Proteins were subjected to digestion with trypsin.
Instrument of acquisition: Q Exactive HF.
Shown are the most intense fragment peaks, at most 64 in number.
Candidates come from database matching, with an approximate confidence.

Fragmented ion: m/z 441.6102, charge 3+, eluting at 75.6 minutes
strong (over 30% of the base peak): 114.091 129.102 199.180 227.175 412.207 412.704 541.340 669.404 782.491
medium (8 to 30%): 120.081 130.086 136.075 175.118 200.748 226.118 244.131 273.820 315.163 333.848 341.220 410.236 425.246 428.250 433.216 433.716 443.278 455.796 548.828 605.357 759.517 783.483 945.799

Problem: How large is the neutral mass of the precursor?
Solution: 1321.809 Da, obtained as 3 × (m/z − 1.00728).

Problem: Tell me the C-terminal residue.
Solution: It is arginine (R).

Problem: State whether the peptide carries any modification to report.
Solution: No modification to report.

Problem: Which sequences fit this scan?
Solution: LLADKLQVPAVR
ID confidence: 99%

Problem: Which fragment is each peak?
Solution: 175.118 -> y(1), 199.180 -> a(2), 227.175 -> b(2), 244.131 -> int DK, 341.220 -> int LQV, 425.246 -> y(4)-NH3, 428.250 -> int LADK, 455.796 -> y(8)(2+), 541.340 -> b(5), 548.828 -> y(10)(2+), 669.404 -> y(6)

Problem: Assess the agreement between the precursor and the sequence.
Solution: +0.5 ppm, based on a calculated m/z of 441.6100.